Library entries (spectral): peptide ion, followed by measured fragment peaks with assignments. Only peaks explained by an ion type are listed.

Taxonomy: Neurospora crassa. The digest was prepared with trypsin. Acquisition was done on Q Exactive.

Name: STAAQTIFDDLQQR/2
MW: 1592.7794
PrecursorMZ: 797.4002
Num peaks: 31
101.072 20 imm Q
115.087 9 internal AA-CO
120.081 37 imm F
143.082 23 internal AA
161.092 10 a2
171.077 59 b2-H2O
173.092 9 internal TA
175.119 46 y1
187.144 11 internal TI-CO
189.087 10 b2
197.129 7 internal TI-H2O
200.103 11 internal AQ
212.103 21 internal QT-H2O
215.140 9 internal TI
230.114 12 internal QT
242.114 79 b3-H2O
260.125 32 b3
271.141 10 internal AAQ
303.179 13 y2
313.150 9 b4-H2O
331.162 21 b4
431.238 13 y3
542.256 8 b6-H2O
544.322 52 y4
659.348 54 y5
774.374 34 y6
921.443 100 y7
1034.527 44 y8
1135.578 56 y9
1246.615 14 y10-NH3
1263.627 9 y10
Confidence in the match: secure

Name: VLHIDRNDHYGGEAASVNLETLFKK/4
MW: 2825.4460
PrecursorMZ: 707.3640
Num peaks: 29
102.056 23 imm E
110.072 69 imm H
120.081 82 imm F
129.103 100 y1-H2O
130.087 19 y1-NH3
136.076 89 imm Y
147.113 32 y1
185.165 25 a2
187.144 14 internal TL-CO
193.097 11 internal YG-CO
197.128 16 internal TL-H2O
213.160 10 b2
215.139 12 internal TL
221.093 19 internal YG
275.208 11 y2
350.219 12 b3
422.276 10 y3
550.786 14 b9(2+)
636.411 17 y5
689.338 10 b12(2+)
753.855 37 b13(2+)
765.444 12 y6
789.374 33 b14(2+)
824.901 14 b15(2+)
859.410 27 b16-H2O(2+)
868.406 9 b16(2+)
878.517 9 y7
963.485 10 b8
992.571 12 y8
Confidence in the match: probable

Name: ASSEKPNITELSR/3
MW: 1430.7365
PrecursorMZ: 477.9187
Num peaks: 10
102.056 24 imm E
131.082 31 a2
158.093 16 y1-NH3
159.077 32 b2
175.119 76 y1
375.237 20 y3
504.280 25 y4
529.303 10 y9(2+)
605.326 37 y5
929.505 100 y8
Confidence in the match: secure